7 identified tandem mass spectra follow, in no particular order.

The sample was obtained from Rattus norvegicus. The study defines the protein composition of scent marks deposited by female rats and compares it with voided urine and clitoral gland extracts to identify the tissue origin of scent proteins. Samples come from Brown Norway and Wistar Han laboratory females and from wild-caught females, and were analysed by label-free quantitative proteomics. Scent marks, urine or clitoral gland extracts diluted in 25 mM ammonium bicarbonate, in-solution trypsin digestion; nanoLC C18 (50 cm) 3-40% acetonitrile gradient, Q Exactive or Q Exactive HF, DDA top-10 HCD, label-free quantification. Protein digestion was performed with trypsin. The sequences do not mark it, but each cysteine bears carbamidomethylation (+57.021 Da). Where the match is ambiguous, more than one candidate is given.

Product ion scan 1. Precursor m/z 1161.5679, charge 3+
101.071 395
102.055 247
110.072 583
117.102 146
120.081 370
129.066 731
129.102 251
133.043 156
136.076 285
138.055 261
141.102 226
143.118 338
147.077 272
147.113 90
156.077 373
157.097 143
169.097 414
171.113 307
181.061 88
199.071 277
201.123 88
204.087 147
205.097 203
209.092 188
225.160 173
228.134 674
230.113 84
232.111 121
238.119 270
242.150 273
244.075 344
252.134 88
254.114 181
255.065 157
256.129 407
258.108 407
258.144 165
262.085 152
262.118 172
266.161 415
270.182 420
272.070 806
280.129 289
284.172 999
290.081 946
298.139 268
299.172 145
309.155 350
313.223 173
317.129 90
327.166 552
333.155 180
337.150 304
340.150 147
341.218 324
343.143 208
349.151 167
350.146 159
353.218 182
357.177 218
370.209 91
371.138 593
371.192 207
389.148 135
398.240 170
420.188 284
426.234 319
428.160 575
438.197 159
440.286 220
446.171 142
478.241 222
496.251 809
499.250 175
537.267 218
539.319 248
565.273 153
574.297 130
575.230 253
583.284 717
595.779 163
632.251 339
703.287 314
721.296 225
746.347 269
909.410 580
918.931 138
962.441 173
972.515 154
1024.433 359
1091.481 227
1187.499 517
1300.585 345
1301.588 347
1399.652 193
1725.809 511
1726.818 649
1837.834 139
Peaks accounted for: {"y1 +K": 147.113, "y2 +H": 284.172, "y4 +PD": 496.251, "y5 +S": 583.284, "y6 +Y": 746.347, "y7 +Y": 909.410, "y8 +D": 1024.433, "y9 +Y": 1187.499, "y10 +L": 1300.585, "y11 +V": 1399.652, "y15": 1725.809, "b2 +EC": 290.081, "b3 +V": 389.148, "b4 +G": 446.171, "b7 +FGA": 721.296, "b9 +LQ": 962.441, "b10 +E": 1091.481, "y1-H2O": 129.102, "y2-H2O": 266.161, "y4-H2O": 478.241, "y5-H2O": 565.273, "y16-NH3 2+": 918.931, "b2-H2O": 272.070, "b3-H2O": 371.138, "b4-H2O": 428.160, "b5-H2O": 575.230, "b6-H2O": 632.251, "b7-H2O": 703.287, "a1": 102.055, "a2": 262.085, "GA internal": 129.066, "PA-CO internal": 141.102, "VA-CO internal": 143.118, "VG internal": 157.097, "PA internal": 169.097, "VA internal": 171.113, "GF internal": 205.097, "VQ internal": 228.134, "ASA internal": 230.113, "PAS-H2O internal": 238.119, "LQ internal": 242.150, "PAS internal": 256.129, "QE internal": 258.108, "SAV internal": 258.144, "GFG internal": 262.118, "VAV internal": 270.182, "CVG internal": 317.129, "PASA internal": 327.166, "GFGA internal": 333.155, "LVQ internal": 341.218, "PDH internal": 350.146, "QEV internal": 357.177, "GALQ internal": 370.209, "LQE internal": 371.192, "GLVQ internal": 398.240, "PASAV internal": 426.234, "PASAVL internal": 539.319, "Imm-Q": 101.071, "Imm-H": 110.072, "Imm-F": 120.081, "Imm-C(cam)": 133.043, "Imm-Y": 136.076, "y10 isotope": 1301.588, "y15 isotope": 1726.818}
Best match: ECVGFGALQEVAVGLVQPASAVLYDYYSPDHK
How sure: 99%
Also possible: none
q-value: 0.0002

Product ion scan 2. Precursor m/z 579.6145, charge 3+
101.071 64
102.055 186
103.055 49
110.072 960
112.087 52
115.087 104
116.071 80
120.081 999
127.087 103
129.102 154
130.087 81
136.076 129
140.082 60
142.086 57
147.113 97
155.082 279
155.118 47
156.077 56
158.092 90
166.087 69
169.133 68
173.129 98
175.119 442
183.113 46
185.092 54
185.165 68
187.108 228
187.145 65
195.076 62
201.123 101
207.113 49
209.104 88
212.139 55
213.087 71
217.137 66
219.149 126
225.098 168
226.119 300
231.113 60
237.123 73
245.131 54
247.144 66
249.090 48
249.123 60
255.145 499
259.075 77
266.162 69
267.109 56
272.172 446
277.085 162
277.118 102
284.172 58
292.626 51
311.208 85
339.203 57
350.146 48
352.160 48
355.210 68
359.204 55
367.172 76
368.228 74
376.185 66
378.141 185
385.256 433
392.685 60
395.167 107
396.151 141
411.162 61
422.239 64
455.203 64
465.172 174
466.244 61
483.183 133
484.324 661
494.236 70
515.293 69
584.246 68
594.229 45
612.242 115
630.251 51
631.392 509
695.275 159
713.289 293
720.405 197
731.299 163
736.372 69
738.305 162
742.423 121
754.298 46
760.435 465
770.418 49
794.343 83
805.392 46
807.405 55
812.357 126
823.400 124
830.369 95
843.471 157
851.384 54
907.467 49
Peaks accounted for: {"y1 +R": 175.119, "y2 +P": 272.172, "y3 +L": 385.256, "y4 +V": 484.324, "y5 +F": 631.392, "y6 +E": 760.435, "y7 +M(ox)": 907.467, "b3 +EEH": 396.151, "b4 +S": 483.183, "b5 +F": 630.251, "b6 +T": 731.299, "b7 +V": 830.369, "y1-NH3": 158.092, "y2-NH3": 255.145, "y3-NH3": 368.228, "y6-H2O": 742.423, "y7-CH4SO": 843.471, "b3-H2O": 378.141, "b4-H2O": 465.172, "b5-H2O": 612.242, "b6-H2O": 713.289, "b7-H2O": 812.357, "a1": 102.055, "TV-CO internal": 173.129, "TV-H2O internal": 183.113, "TV internal": 201.123, "FV-CO internal": 219.149, "HS internal": 225.098, "FT-H2O internal": 231.113, "FV internal": 247.144, "M(ox)E-CO internal": 249.090, "FT internal": 249.123, "M(ox)E-H2O internal": 259.075, "EH internal": 267.109, "M(ox)E internal": 277.085, "EF internal": 277.118, "EFV internal": 376.185, "Imm-H": 110.072, "Imm-R-NH3": 112.087, "Imm-F": 120.081}
Best match: EEHSFTVM(ox)EFVLPR
How sure: 99%
Also possible: none
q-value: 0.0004

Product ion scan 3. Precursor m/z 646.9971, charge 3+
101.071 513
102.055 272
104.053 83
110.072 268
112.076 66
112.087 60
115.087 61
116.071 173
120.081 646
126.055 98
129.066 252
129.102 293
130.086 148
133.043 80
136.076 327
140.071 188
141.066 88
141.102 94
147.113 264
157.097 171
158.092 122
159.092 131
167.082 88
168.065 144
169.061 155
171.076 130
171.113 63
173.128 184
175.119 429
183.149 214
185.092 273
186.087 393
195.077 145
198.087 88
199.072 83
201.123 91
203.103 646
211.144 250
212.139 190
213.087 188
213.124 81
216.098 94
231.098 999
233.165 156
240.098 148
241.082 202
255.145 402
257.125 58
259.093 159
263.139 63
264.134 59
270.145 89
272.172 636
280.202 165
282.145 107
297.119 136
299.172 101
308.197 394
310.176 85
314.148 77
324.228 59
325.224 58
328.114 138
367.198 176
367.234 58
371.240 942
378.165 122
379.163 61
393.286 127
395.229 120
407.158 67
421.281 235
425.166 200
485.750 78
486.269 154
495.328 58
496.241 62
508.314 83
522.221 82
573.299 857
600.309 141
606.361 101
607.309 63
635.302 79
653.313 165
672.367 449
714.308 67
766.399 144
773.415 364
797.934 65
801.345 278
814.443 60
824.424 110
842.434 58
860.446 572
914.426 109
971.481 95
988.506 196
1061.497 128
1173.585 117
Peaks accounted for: {"y1 +R": 175.119, "y2 +P": 272.172, "y3 +V": 371.240, "y4 +D": 486.269, "y5 +S": 573.299, "y6 +V": 672.367, "y7 +T": 773.415, "y8 +S": 860.446, "y9 +Q": 988.506, "y11 +GQ": 1173.585, "b2 +EE": 259.093, "b6": 653.313, "b7 +I": 766.399, "y1-NH3": 158.092, "y2-NH3": 255.145, "y8-H2O": 842.434, "y9-NH3": 971.481, "y9-H2O 2+": 485.750, "b2-H2O": 241.082, "b3-H2O": 328.114, "b4-H2O": 425.166, "b5-H2O": 522.221, "b6-H2O": 635.302, "a1": 102.055, "a2": 231.098, "SP-CO internal": 157.097, "SP-H2O internal": 167.082, "IG internal": 171.113, "TV-CO internal": 173.128, "PL-CO internal": 183.149, "SP internal": 185.092, "GQ internal": 186.087, "QS-H2O internal": 198.087, "TV internal": 201.123, "PL internal": 211.144, "QS internal": 216.098, "QQ internal": 257.125, "SPP-H2O internal": 264.134, "SPP internal": 282.145, "IGQ internal": 299.172, "PPL internal": 308.197, "GQQ internal": 314.148, "PLI internal": 324.228, "SPPL internal": 395.229, "PPLI internal": 421.281, "PPLIGQ internal": 606.361, "Imm-Q": 101.071, "Imm-R-NH3": 112.087}
Best match: EESPPLIGQQSTVSDVPR
How sure: 99%
Also possible: none
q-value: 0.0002

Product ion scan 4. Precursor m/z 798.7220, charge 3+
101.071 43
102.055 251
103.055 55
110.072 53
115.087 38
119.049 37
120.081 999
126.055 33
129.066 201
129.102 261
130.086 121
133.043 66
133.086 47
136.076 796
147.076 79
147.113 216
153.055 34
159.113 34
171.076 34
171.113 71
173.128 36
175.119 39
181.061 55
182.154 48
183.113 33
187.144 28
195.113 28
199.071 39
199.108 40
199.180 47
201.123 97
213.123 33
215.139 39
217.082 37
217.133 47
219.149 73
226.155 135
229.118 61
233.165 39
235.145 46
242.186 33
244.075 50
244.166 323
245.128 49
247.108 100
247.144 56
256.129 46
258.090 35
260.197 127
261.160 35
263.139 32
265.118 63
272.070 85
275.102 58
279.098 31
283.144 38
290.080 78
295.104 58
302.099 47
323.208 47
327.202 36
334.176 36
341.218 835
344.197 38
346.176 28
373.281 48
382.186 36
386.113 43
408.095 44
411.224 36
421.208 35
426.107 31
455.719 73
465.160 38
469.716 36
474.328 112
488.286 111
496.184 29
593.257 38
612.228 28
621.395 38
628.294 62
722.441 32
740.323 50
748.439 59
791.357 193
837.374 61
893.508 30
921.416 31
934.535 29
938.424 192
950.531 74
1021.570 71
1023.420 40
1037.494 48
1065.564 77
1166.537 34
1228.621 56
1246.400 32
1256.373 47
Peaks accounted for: {"y1 +K": 147.113, "y2 +L": 260.197, "y3 +I": 373.281, "y3 2+": 187.144, "y4 +T": 474.328, "y5 +F": 621.395, "y6 +T": 722.441, "y8 +GN": 893.508, "y9 +G": 950.531, "y10 +D": 1065.564, "y11 +Y": 1228.621, "b2 +TP": 199.108, "b3 +K": 327.202, "b6 +DGE": 628.294, "b7 +Y": 791.357, "b8 +F": 938.424, "b8 2+": 469.716, "b9 +V": 1037.494, "b10 +E": 1166.537, "y1-H2O": 129.102, "y1-NH3": 130.086, "y2-H2O": 242.186, "a2": 171.113, "DGE internal": 302.099, "DGEY internal": 465.160, "Imm-E": 102.055, "Imm-F": 120.081, "Imm-Y": 136.076}
Best match: TPKDGEYFVEYDGGNTFTILK
How sure: 99%
Also possible: none
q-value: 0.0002

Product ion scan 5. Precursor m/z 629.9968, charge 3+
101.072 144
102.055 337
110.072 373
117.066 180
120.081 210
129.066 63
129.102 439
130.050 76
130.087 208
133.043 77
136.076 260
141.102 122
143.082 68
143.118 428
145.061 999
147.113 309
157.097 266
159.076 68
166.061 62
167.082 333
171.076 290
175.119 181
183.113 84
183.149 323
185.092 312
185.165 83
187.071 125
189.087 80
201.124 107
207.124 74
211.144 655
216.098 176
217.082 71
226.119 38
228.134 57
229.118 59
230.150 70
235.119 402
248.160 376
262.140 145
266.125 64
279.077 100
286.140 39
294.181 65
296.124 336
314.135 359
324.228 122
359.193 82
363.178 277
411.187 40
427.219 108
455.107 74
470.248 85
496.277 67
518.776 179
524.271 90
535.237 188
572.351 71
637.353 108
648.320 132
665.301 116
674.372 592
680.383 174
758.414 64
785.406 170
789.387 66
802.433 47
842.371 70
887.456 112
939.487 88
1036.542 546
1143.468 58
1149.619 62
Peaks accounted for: {"y1 +K": 147.113, "y2 +T": 248.160, "y6": 674.372, "y7 +Q": 802.433, "y8 +H": 939.487, "y8 2+": 470.248, "y9 +P": 1036.542, "y9 2+": 518.776, "y10 +L": 1149.619, "y12 2+ +PL": 680.383, "b2 +SG": 145.061, "b3 +A": 216.098, "y1-H2O": 129.102, "y1-NH3": 130.087, "y2-H2O": 230.150, "y3-H2O": 359.193, "y7-NH3": 785.406, "a2": 117.066, "GAP internal": 226.119, "PSE-H2O internal": 296.124, "PSE internal": 314.135, "PLL internal": 324.228, "PHQ internal": 363.178, "PSEP internal": 411.187, "SEPL internal": 427.219, "PSEPL internal": 524.271, "PSEPLL internal": 637.353, "Imm-Q": 101.072, "Imm-E": 102.055, "Imm-H": 110.072}
Best match: SGAPSEPLLPHQPSLETK
How sure: 99%
Also possible: none
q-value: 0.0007

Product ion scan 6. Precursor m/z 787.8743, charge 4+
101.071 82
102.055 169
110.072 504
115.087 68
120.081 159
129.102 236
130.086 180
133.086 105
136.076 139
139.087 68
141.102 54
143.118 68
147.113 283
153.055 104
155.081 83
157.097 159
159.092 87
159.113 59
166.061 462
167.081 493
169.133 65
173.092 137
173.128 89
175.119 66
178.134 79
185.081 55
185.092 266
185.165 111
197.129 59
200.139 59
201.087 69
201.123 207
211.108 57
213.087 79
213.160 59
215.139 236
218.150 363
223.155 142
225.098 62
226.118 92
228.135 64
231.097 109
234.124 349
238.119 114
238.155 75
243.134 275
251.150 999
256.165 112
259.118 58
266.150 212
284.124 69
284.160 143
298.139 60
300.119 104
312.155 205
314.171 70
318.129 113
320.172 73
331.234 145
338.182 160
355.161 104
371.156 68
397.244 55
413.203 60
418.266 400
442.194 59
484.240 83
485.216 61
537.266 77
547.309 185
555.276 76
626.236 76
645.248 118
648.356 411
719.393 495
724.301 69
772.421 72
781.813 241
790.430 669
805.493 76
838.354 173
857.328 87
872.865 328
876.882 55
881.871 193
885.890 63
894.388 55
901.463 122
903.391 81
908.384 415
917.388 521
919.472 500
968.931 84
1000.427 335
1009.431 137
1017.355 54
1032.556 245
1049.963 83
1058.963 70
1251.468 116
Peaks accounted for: {"y1 +K": 147.113, "y2 +A": 218.150, "y3 +L": 331.234, "y4 +S": 418.266, "y5 +E": 547.309, "y6 +T": 648.356, "y7 +A": 719.393, "y8 +A": 790.430, "y9 +E": 919.472, "y10 +L": 1032.556, "b2 +IH": 251.150, "b3 +S": 338.182, "b4 +M(ox)": 485.216, "b5 +C": 645.248, "b7 +PD": 857.328, "b8 +C": 1017.355, "b10 +PH": 1251.468, "b10 2+": 626.236, "b12 2+ +PV": 724.301, "b13 2+ +D": 781.813, "b14 2+ +L": 838.354, "b15 2+ +S": 881.871, "b16 2+ +A": 917.388, "b18 2+ +PS": 1009.431, "b19 2+ +V": 1058.963, "y1-H2O": 129.102, "y1-NH3": 130.086, "y2-H2O": 200.139, "y2-NH3": 201.123, "y8-H2O": 772.421, "y9-H2O": 901.463, "b3-H2O": 320.172, "b15-H2O 2+": 872.865, "b16-H2O 2+": 908.384, "b18-H2O 2+": 1000.427, "b19-H2O 2+": 1049.963, "a2": 223.155, "AT-H2O internal": 155.081, "PS-CO internal": 157.097, "PS-H2O internal": 167.081, "PV-CO internal": 169.133, "AT internal": 173.092, "PS internal": 185.092, "VL-CO internal": 185.165, "PV internal": 197.129, "EA internal": 201.087, "PD internal": 213.087, "VL internal": 213.160, "LE-CO internal": 215.139, "HS internal": 225.098, "TE internal": 231.097, "LE internal": 243.134, "PSV-H2O internal": 266.150, "PSV internal": 284.160, "TES-H2O internal": 300.119, "PVD internal": 312.155, "LEA internal": 314.171, "TES internal": 318.129, "PSVL internal": 397.244, "Imm-E": 102.055, "Imm-H": 110.072}
Best match: IHSM(ox)CPDCPHPVDLSAPSVLEAATESLAK
How sure: 99%
Also possible: none
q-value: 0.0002

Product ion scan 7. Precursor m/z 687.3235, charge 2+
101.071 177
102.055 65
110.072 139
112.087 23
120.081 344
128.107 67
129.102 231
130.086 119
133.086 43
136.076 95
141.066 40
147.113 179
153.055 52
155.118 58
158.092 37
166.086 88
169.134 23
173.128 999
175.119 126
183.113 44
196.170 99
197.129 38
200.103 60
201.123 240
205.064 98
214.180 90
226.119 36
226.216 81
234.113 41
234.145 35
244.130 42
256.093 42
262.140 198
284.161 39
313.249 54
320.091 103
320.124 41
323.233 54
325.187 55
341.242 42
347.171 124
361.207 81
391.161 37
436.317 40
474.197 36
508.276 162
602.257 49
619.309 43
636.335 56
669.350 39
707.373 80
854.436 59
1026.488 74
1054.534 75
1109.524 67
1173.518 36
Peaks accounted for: {"y1 +K": 147.113, "y2 +D": 262.140, "y3 +V": 361.207, "y4 +F": 508.276, "y5 +Q": 636.335, "y6 +A": 707.373, "y7 +F": 854.436, "y9 +GD": 1026.488, "y10 +M(ox)": 1173.518, "b2 +TV": 201.123, "y1-H2O": 129.102, "y1-NH3": 130.086, "y2-H2O": 244.130, "y5-NH3": 619.309, "y10-CH4SO": 1109.524, "b2-H2O": 183.113, "b3-CH4SO": 284.161, "a2": 173.128, "AQ internal": 200.103, "M(ox)G internal": 205.064, "M(ox)GD internal": 320.091, "GDF internal": 320.124, "FAQ internal": 347.171, "GDFA internal": 391.161, "Imm-Q": 101.071, "Imm-F": 120.081}
Best match: TVM(ox)GDFAQFVDK
How sure: 99%
Also possible: none
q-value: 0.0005